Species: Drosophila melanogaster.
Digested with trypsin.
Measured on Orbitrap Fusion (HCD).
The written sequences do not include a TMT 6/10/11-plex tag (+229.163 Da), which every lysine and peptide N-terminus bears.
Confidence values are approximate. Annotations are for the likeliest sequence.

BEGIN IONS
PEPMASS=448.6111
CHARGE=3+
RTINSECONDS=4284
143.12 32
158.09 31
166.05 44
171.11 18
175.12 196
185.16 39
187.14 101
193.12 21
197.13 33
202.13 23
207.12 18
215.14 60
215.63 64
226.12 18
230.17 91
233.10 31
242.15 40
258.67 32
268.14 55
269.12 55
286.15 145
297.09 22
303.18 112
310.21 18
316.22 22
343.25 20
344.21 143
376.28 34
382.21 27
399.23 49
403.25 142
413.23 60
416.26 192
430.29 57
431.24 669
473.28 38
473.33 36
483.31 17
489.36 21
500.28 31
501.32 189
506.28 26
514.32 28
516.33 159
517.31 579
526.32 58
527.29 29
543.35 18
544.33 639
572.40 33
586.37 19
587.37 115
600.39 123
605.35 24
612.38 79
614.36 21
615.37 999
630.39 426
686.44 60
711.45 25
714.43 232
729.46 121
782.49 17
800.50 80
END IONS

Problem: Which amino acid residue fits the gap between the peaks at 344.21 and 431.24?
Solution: Gap: 87.03 | Match: serine (S) | Residue mass: 87.03

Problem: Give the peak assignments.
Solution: 143.12: internal AV-CO; 158.09: y1-NH3; 171.11: internal AV; 175.12: y1; 187.14: internal LT-CO; 197.13: internal LT-H2O; 215.14: internal LT; 230.17: intact tag; 242.15: internal LQ; 286.15: y2-NH3; 303.18: y2; 316.22: a1; 344.21: b1; 399.23: y3-NH3; 403.25: a2; 413.23: b2-H2O; 416.26: y3; 431.24: b2; 500.28: y4-NH3; 516.33: a3; 517.31: y4; 526.32: b3-H2O; 544.33: b3; 587.37: a4; 612.38: y5-H2O; 615.37: b4; 630.39: y5; 686.44: a5; 711.45: y6-H2O; 714.43: b5; 729.46: y6; 782.49: y7-H2O; 800.50: y7

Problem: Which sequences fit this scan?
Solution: NSLAVLTLQR, secure, 99%

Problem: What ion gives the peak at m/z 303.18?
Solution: m/z 303.18 represents y2, namely the last 2 residues (QR), charge 1+.

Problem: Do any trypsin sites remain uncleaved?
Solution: It has none.

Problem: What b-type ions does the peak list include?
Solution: b1, b2, b3, b4 and b5.